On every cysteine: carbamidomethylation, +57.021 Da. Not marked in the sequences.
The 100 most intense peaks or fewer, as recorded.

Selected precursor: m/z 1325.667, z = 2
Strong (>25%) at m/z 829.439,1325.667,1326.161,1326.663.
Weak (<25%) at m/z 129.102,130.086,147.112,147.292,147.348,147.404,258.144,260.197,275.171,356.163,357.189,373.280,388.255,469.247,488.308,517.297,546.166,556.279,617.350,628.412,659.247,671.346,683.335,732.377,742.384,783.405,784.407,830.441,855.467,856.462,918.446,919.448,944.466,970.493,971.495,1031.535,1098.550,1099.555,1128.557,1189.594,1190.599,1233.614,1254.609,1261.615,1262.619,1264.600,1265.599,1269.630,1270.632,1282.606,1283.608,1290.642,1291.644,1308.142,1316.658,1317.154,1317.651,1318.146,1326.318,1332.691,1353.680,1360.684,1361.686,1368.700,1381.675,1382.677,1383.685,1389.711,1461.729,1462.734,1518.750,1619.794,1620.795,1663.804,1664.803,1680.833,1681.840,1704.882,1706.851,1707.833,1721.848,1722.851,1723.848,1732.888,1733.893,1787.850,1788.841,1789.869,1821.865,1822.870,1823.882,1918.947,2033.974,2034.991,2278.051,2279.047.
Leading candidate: RAEISNAIDQYVTGTIGEDEDLIK (confidence 0.99)
PTMs: none
Cleavages seen: 18 of 23
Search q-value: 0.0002
Protein match: Bifunctional purine biosynthesis protein ATIC (ATIC, P31939)
Position in protein: 484-507
Residues whose order the peaks leave open: R1-E3, I4-N6, G17-E18
Assignments: 129.102 y_1-H2O | 130.086 y_1-NH3 | 147.112 y_1 | 258.144 int(VTG) | 260.197 y_2 | 357.189 b_3 | 373.280 y_3 | 488.308 y_4 | 617.350 y_5 | 671.346 b_6 | 732.377 y_6 | 742.384 b_7 | 855.467 b_8 | 918.446 y_8 | 919.448 y_8 isotope | 970.493 b_9 | 971.495 b_9 isotope | 1098.550 b_10 | 1099.555 b_10 isotope | 1189.594 y_11 | 1190.599 y_11 isotope | 1233.614 a_11 | 1261.615 b_11 | 1262.619 b_11 isotope | 1290.642 y_12 | 1291.644 y_12 isotope | 1316.658 parent-H2O²⁺ | 1317.154 parent-NH3²⁺ | 1317.651 parent-NH3²⁺ isotope | 1318.146 parent-NH3²⁺ 2nd isotope | 1325.667 parent²⁺ | 1326.161 parent²⁺ isotope | 1326.663 parent²⁺ 2nd isotope | 1332.691 a_12 | 1360.684 b_12 | 1361.686 b_12 isotope | 1389.711 y_13 | 1461.729 b_13 | 1462.734 b_13 isotope | 1518.750 b_14 | 1619.794 b_15 | 1620.795 b_15 isotope | 1663.804 y_15-NH3 | 1664.803 y_15-NH3 isotope | 1680.833 y_15 | 1681.840 y_15 isotope | 1704.882 a_16 | 1732.888 b_16 | 1733.893 b_16 isotope | 1918.947 b_18 | 2033.974 b_19 | 2034.991 b_19 isotope | 2278.051 b_21 | 2279.047 b_21 isotope

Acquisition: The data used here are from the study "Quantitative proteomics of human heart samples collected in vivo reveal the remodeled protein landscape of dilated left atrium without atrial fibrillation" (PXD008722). The sample was obtained from Homo sapiens. Recorded for this sample: material: right atrium biopsy; clinical group: mitral valve regurgitation; fraction: 9. Protein digestion was performed with trypsin. Instrument used: Q Exactive. Fragmentation used: HCD.